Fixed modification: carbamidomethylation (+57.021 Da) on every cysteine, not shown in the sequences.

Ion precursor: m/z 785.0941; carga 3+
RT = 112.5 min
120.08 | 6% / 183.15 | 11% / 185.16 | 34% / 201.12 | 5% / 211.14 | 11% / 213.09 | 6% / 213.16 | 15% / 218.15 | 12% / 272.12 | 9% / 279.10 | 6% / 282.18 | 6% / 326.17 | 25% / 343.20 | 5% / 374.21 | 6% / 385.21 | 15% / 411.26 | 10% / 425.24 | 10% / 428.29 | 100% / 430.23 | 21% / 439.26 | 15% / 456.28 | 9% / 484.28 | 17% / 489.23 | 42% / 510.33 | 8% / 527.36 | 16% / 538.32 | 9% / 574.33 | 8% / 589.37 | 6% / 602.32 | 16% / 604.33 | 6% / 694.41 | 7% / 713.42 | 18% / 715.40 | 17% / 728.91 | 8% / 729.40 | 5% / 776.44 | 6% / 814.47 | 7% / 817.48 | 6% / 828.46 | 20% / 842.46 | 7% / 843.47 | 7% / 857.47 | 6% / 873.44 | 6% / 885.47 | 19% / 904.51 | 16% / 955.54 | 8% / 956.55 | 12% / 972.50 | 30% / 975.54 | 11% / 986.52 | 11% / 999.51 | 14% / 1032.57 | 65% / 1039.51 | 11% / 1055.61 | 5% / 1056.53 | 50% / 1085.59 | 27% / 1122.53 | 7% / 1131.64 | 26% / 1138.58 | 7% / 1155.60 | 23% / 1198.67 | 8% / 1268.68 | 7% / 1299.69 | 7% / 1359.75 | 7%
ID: LVGDVPIYDIIVGNGDGEVPLAK
Assignment confidence: 0.99
Elemental formula: C107H173N25O34; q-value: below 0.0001; From protein: Uncharacterized protein Rv2219 (Rv2219, P9WLI1); Position in protein: 171-193; Order taken from the database: L1-V2, G3-D4, P6-I7, G15-D16, G17-E18, P20-L21, A22-K23
Peaks accounted for: 218.15 [y2], 428.29 [y4], 527.36 [y5], 713.42 [y7], 885.47 [y9], 999.51 [y10], 1056.53 [y11], 1155.60 [y12], 1268.68 [y13], 213.16 [b2], 385.21 [b4], 484.28 [b5], 694.41 [b7], 857.47 [b8], 972.50 [b9], 1085.59 [b10], 1198.67 [b11], 201.12 [y2-NH3], 411.26 [y4-NH3], 510.33 [y5-NH3], 1039.51 [y11-NH3], 1138.58 [y12-NH3], 185.16 [a2], 456.28 [a5], 183.15 [int. PI-CO], 211.14 [int. PI], 272.12 [int. VGD], 279.10 [int. YD], 282.18 [int. PLA], 326.17 [int. EVP], 374.21 [int. PIY], 425.24 [int. DVPI], 439.26 [int. EVPL], 489.23 [int. PIYD], 602.32 [int. PIYDI], 715.40 [int. PIYDII]

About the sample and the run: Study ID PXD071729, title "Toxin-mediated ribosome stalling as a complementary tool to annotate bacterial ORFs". Derived from Mycobacterium tuberculosis H37Rv. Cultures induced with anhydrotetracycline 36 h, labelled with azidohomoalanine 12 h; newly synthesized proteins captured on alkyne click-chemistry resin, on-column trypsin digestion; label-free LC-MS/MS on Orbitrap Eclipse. Proteins were cut into peptides with trypsin. What were the spectra measured on? Orbitrap Eclipse.